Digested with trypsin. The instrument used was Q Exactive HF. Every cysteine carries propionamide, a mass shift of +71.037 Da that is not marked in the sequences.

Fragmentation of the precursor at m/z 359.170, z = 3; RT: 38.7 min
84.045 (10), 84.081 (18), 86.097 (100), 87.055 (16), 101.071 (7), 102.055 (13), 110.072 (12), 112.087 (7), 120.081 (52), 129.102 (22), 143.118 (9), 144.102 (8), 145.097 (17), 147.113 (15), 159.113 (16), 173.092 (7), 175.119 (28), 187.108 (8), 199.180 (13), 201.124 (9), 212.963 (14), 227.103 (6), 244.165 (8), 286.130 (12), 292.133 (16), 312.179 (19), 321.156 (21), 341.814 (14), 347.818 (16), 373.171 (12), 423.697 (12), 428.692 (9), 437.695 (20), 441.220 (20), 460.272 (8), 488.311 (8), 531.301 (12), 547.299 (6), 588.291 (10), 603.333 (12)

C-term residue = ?
R = arginine.

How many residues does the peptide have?
The peptide is 8 residues long.

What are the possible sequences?
NPEFFEHR
Probability: 0.98

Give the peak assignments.
- imm(E-H2O), 84.045
- a_1, 87.055
- imm(E), 102.055
- imm(H), 110.072
- imm(R-NH3), 112.087
- imm(F), 120.081
- y_1, 175.119
- y_4-NH3^2, 286.130
- y_2, 312.179
- y_7^3, 321.156
- y_6-H2O^2, 423.697
- y_3, 441.220
- y_4, 588.291